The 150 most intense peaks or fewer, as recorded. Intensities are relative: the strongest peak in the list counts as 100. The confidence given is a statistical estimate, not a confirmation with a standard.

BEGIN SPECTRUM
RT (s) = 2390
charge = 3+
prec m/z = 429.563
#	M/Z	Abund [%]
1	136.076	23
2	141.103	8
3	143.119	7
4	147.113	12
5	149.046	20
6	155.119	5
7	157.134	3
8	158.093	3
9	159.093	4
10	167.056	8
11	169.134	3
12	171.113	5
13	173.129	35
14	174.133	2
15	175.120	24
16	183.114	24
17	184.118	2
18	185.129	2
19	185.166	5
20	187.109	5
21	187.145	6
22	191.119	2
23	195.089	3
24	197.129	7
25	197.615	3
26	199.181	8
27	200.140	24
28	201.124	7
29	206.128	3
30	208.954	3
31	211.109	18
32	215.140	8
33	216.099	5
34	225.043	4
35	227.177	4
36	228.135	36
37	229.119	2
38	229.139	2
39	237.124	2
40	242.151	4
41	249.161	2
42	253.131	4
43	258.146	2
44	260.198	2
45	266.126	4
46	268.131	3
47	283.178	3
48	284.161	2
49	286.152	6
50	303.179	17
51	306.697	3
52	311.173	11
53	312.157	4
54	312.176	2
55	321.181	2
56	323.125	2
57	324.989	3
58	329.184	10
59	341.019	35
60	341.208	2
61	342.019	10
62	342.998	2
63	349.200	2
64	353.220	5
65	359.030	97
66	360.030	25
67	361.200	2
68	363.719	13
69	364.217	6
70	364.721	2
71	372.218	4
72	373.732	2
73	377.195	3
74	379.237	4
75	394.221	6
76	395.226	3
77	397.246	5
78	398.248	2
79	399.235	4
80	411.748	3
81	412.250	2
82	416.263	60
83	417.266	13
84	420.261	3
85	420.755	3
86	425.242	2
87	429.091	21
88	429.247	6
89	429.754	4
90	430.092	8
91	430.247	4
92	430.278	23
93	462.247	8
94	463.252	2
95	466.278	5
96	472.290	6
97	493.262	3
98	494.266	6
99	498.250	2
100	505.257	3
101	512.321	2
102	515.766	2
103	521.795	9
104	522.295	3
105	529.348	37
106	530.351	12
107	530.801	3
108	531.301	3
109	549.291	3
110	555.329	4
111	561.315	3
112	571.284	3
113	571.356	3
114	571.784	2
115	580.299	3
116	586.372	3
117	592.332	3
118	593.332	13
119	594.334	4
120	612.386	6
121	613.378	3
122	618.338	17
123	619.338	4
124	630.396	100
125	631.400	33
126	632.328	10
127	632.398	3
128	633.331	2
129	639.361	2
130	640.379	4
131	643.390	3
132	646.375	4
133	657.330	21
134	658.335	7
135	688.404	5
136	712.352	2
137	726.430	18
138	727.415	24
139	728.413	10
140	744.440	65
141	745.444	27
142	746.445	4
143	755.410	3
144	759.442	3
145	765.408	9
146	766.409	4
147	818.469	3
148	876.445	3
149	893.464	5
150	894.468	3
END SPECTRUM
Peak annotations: 175.12 -> y1 +R, 361.20 -> y2 +W, 462.25 -> y3 +T, 561.32 -> y4 +V, 618.34 -> y5 +G, 765.41 -> y6 +F, 893.46 -> y7 +Q, 515.77 -> y8^2 +H, 200.14 -> b2 +KA, 394.22 -> b4 +GH, 197.62 -> b4^2, 158.09 -> y1-17, 876.45 -> y7-17, 571.28 -> y10-17^2, 183.11 -> b2-17, 377.20 -> b4-17, 505.26 -> b5-17, 253.13 -> b5-17^2, 159.09 -> W immonium, 184.12 -> b2-17 iso1, 395.23 -> b4 iso1, 463.25 -> y3 iso1, 571.78 -> y10-17^2 iso1, 619.34 -> y5 iso1, 766.41 -> y6 iso1, 894.47 -> y7 iso1
Suggested sequence: KAGHQFGVTWR
Posterior probability: 0.90
Also possible: none found
Molecular formula: C59H87N19O14
Calculated monoisotopic mass: 1285.6680 Da
Protein: Small ribosomal subunit protein mS39 (PTCD3, Q96EY7)
Organism: Homo sapiens
Stretches of unproven order: K1-A2

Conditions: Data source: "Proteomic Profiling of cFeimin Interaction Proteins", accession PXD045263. Origin (species): Homo sapiens. Sample conditions: strain: HSkMC; material: skeletal muscle cells; genotype: overexpression of Flag-tagged cFeimin; treatment: adenoviral infection; bait Flag-cFeimin; time: 48 h differentiation; extract: anti-Flag (DYKDDDK) agarose pull-down; fraction: gel region 50-75 kDa. Protease used: trypsin. Fragmentation by HCD; spectra measured on Orbitrap Fusion.